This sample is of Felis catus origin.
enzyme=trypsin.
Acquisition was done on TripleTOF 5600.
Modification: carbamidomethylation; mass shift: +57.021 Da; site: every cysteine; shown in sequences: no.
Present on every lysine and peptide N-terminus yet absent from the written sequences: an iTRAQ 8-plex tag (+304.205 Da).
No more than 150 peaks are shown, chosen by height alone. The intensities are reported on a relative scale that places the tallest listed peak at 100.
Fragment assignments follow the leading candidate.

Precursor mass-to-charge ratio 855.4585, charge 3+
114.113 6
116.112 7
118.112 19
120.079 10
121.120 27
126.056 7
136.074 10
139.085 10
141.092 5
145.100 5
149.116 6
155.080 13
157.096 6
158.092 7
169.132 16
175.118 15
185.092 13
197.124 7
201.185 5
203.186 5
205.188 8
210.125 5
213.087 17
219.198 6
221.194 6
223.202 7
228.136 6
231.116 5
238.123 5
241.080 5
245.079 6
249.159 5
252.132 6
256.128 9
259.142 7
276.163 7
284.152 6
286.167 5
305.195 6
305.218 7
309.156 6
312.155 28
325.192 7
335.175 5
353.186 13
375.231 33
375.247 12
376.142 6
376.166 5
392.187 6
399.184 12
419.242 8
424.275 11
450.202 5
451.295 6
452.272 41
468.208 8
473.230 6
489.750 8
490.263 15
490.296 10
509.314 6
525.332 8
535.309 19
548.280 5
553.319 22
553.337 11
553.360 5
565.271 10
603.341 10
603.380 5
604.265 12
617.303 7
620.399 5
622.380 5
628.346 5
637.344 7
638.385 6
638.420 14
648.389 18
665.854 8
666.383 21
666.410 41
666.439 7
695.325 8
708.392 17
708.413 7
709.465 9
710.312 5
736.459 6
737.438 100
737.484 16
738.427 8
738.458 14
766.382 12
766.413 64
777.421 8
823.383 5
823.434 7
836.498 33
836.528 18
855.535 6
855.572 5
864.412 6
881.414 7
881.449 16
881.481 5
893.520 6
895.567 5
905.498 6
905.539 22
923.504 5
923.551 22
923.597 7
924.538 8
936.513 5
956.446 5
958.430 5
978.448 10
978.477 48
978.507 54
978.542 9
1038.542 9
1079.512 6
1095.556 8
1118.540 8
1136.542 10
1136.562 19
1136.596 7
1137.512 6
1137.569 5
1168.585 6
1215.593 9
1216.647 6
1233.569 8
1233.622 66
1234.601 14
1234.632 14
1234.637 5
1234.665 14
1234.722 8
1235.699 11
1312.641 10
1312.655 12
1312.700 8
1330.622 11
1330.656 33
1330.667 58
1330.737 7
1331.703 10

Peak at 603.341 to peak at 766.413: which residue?
The difference is 163.072, which corresponds to tyrosine (Y), residue mass 163.063.

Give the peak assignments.
reporter = 114.113; reporter = 116.112; reporter = 118.112; reporter = 121.120; imm(Y) = 136.074; int(SP-CO) = 157.096; y1-NH3 = 158.092; y1 = 175.118; int(SP) = 185.092; int(DP) = 213.087; int(PPG) = 252.132; int(PGT) = 256.128; y2-NH3 = 259.142; y2 = 276.163; int(PVD) = 312.155; y3 = 375.231; b1 = 452.272; int(PGTPD) = 468.208; y4-NH3 = 473.230; y8++ = 489.750; y4 = 490.263; a2 = 525.332; b2-H2O = 535.309; b2 = 553.337; y5 = 603.341; int(PDYID) = 604.265; y11++ = 617.303; a3 = 638.420; b3 = 666.410; b4 = 737.438; y6 = 766.413; b5 = 836.528; y7-NH3 = 864.412; y7 = 881.449; b6-H2O = 905.539; b6 = 923.551; y8 = 978.477; y10-H2O = 1118.540; y10 = 1136.562; y10 isotope = 1137.569; y11-H2O = 1215.593; y11 = 1233.622; y11 isotope = 1234.632; b9 = 1234.722; y12-H2O = 1312.655; y12 = 1330.667

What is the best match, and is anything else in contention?
FTLAVSPVDPPGTPDYIDVTR - 99%